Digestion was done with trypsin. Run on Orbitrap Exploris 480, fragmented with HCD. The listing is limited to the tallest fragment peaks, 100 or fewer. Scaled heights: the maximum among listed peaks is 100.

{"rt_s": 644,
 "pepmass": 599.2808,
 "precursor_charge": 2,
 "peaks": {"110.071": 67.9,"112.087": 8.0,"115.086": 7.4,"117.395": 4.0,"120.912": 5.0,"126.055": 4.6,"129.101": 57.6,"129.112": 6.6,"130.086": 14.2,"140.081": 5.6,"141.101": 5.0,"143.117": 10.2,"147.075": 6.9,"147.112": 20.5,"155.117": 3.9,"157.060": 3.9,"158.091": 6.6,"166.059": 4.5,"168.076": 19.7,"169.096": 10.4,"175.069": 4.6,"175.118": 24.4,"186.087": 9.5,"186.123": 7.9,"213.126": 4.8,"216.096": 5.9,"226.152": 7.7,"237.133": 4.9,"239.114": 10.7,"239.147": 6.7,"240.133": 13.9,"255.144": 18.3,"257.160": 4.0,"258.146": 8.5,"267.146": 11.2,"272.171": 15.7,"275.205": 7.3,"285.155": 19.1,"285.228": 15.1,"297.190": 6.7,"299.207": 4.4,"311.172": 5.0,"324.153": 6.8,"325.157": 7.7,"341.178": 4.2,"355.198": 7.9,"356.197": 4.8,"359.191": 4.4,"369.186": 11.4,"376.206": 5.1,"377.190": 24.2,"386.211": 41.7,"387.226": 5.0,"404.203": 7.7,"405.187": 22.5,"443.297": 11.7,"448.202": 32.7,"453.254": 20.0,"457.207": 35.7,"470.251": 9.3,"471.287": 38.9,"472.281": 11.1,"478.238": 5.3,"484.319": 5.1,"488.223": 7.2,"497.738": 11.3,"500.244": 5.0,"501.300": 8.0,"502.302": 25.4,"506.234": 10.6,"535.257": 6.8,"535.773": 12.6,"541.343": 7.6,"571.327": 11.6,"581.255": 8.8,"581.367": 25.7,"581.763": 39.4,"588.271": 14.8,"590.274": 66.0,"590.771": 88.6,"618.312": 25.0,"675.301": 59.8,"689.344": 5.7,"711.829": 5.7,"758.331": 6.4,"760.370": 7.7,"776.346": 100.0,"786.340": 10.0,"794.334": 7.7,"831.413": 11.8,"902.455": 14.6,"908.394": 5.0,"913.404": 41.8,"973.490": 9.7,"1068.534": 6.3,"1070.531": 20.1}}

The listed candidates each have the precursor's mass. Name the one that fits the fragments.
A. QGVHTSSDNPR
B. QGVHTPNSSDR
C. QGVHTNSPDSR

A
b and y ions matched: 11 for A, 8 for B and 8 for C.

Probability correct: 0.99
Fragment matches:
110.07: H immonium
112.09: R-NH3 immonium
129.11: R immonium
147.08: SS-CO internal
157.06: SS-H2O internal
158.09: a2
168.08: b2-H2O
175.07: SS internal
175.12: y1
186.09: b2
237.13: VH internal
239.11: HT internal
255.14: y2-NH3
257.16: a3
267.15: b3-H2O
272.17: y2
285.16: b3
369.19: y3-NH3
386.21: y3
404.20: b4-H2O
405.19: b4-NH3
448.20: y8-H2O^2+
457.21: y8^2+
497.74: y9-H2O^2+
506.23: b5-NH3
535.26: y10^2+
588.27: y5
590.27: precursor-H2O^2+
590.77: precursor-NH3^2+
675.30: y6
758.33: y7-H2O
776.35: y7
794.33: b8-H2O
908.39: b9-H2O
913.40: y8